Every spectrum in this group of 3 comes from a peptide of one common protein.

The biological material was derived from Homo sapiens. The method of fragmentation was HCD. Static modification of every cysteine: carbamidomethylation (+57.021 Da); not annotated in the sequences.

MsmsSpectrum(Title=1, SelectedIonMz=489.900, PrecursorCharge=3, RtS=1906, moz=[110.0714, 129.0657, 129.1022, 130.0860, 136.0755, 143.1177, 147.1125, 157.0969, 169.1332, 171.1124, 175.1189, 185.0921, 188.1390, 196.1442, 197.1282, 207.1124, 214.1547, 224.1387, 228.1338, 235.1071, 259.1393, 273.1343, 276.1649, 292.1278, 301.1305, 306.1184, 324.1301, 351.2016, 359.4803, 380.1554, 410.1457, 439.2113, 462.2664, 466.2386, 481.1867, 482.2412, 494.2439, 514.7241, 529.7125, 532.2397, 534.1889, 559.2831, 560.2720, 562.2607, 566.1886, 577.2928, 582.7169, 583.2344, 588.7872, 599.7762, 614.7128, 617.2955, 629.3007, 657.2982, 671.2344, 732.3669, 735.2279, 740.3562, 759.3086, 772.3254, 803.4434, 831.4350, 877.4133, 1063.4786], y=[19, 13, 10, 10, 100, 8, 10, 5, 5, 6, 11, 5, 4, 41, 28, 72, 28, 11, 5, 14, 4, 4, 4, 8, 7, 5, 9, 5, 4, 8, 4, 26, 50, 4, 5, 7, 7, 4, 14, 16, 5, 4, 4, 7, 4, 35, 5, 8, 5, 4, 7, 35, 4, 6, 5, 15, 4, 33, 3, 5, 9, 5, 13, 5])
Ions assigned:
110.07 → imm H
136.08 → imm Y
143.12 → internal GL-CO
171.11 → internal GL
175.12 → y1
207.11 → a2
228.13 → internal GLG
235.11 → b2
259.14 → y2-NH3
273.13 → internal HY-CO
276.16 → y2
292.13 → b3
301.13 → internal HY
306.12 → internal GEH-H2O
324.13 → internal GEH
439.21 → y7++
462.27 → y4
532.24 → y9++
559.28 → y5-H2O
560.27 → y5-NH3
577.29 → y5
588.79 → y10++
617.30 → y11++
740.36 → y6
877.41 → y7
1063.48 → y9
Ranked matches:
- AYGLGEHYN(+0.98)SVTR [near certain, 99%]

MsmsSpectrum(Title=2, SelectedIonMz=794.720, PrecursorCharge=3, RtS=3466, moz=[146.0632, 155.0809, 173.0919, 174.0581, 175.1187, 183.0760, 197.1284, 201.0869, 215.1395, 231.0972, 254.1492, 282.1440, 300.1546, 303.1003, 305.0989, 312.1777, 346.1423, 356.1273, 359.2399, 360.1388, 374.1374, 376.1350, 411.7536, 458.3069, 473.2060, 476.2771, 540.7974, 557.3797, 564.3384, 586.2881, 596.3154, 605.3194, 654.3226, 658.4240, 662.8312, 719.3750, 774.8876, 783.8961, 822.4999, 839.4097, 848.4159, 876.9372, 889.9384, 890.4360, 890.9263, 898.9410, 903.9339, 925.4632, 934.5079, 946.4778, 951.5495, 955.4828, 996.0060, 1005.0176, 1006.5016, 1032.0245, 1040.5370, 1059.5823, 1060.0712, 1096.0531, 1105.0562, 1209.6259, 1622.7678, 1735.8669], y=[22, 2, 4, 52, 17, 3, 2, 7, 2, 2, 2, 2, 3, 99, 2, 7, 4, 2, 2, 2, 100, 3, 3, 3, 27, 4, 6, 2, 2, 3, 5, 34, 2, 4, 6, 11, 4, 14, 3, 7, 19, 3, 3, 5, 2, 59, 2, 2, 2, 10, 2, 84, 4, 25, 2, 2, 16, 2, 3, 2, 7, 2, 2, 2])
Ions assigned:
146.06 → a1
173.09 → internal EA-CO
174.06 → b1
183.08 → internal EA-H2O
197.13 → internal LT-H2O
201.09 → internal EA
215.14 → internal LT
231.10 → internal TE
282.14 → internal EAV-H2O
300.15 → internal EAV
303.10 → b2
312.18 → y2
346.14 → a3
356.13 → b3-H2O
360.14 → internal TEE
374.14 → b3
411.75 → y6++
473.21 → b4
476.28 → y7++
540.80 → y8++
564.34 → y4-NH3
586.29 → b5
596.32 → y9-H2O++
605.32 → y9++
654.32 → y10-NH3++
662.83 → y10++
719.38 → y11++
774.89 → y12-H2O++
783.90 → y12++
822.50 → y6
839.41 → y13-H2O++
848.42 → y13++
889.94 → y14-H2O++
890.44 → y14-NH3++
898.94 → y14++
946.48 → y15-H2O++
951.55 → y7
955.48 → y15++
996.01 → y16-H2O++
1005.02 → y16++
1032.02 → y17-NH3++
1040.54 → y17++
1096.05 → y18-H2O++
1105.06 → y18++
1209.63 → y9
Ranked matches:
- (+42.01)-MEAVLTEELDEEEQLLRRH [very likely, 90%]

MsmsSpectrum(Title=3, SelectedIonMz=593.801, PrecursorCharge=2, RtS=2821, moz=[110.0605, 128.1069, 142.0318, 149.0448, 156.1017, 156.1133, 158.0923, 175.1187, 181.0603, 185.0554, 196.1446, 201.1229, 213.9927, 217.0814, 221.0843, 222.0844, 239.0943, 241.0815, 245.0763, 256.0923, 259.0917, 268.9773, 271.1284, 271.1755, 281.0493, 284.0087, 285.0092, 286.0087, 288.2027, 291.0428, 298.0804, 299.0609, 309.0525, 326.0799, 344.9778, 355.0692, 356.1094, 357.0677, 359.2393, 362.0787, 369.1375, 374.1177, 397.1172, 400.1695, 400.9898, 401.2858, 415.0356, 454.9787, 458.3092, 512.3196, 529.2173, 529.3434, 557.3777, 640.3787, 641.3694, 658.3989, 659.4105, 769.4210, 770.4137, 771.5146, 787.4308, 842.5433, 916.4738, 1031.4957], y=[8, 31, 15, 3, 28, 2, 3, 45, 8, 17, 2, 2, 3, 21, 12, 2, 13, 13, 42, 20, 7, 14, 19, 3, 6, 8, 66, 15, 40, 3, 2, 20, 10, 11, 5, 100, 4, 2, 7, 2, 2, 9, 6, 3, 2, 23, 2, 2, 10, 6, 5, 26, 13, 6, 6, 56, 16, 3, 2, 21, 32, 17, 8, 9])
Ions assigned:
128.11 → a1
156.10 → b1
158.09 → y1-NH3
175.12 → y1
271.13 → b2
271.18 → y2-NH3
288.20 → y2
356.11 → internal DEE-H2O
374.12 → internal DEE
400.17 → b3
401.29 → y3
512.32 → y4-NH3
529.22 → b4
529.34 → y4
640.38 → y5-H2O
769.42 → y6-H2O
787.43 → y6
916.47 → y7
1031.50 → y8
Ranked matches:
- (+42.01)-LDEEEQLLR [near certain, 99%]

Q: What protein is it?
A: Deubiquitinase OTUD6B (OTUD6B, Q8N6M0).

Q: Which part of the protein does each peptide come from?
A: MEAVLTEELDEEEQLLRRH (1-19), LDEEEQLLR (9-17), AYGLGEHYNSVTR (271-283).

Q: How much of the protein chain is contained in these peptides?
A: Residue count: 32 covered of 293 total (11%).